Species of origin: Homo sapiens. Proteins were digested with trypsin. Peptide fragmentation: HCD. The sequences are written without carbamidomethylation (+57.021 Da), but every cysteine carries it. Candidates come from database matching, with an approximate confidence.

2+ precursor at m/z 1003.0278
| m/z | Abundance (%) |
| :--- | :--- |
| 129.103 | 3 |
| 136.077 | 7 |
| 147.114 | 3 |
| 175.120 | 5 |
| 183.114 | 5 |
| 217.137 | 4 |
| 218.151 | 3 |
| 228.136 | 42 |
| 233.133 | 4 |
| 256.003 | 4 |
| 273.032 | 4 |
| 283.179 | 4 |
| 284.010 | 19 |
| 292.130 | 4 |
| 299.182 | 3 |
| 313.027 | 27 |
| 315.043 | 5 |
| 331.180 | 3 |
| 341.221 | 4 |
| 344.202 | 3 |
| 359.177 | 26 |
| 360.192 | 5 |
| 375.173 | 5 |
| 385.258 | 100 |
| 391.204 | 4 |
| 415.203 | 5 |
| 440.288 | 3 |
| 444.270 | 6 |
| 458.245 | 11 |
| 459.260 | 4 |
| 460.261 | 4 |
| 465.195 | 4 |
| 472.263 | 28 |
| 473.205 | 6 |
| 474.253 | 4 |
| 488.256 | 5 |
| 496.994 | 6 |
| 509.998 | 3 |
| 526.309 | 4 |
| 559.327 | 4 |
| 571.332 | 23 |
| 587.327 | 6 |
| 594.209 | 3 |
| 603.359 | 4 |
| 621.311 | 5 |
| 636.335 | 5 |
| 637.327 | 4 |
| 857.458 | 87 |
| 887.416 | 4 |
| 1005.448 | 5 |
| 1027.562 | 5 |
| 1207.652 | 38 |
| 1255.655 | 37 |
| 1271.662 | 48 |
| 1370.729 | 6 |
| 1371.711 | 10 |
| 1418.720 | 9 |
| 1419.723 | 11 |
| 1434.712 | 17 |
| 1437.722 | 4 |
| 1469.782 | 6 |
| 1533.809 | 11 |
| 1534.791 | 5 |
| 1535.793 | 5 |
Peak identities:
| m/z | ion |
|---|---|
| 175.120 | y1 |
| 385.258 | y3 |
| 857.458 | y7 |
| 1027.562 | y9 |
| 1271.662 | y11 |
| 636.335 | y11²⁺ |
| 1434.712 | y12 |
| 228.136 | b3 |
| 359.177 | b4 |
| 472.263 | b5 |
| 571.332 | b6 |
| 1207.652 | y11-CH4SO |
| 1370.729 | y12-CH4SO |
| 1469.782 | y13-CH4SO |
| 331.180 | a4 |
| 444.270 | a5 |
| 344.202 | internal VMI |
| 360.192 | internal VYP |
| 415.203 | internal PM(ox)GL |
| 473.205 | internal PPYD |
| 136.077 | immonium Y |
Leading candidate: GAVMIVYPM(ox)GLPPYDPIR
How sure: confident
Elemental formula: C93H145N21O24S2
Theoretical neutral mass: 2004.0213 Da
Error: +9.9 ppm
Matched intensity: 62%
From protein: Cilia- and flagella-associated protein 298 (CFAP298, P57076)
Position in protein: 148-165
Observed mass: 2004.041 Da
Residues the ladder does not order: G1-V3, P8-M9, G10-L11, P12-D15, P16-I17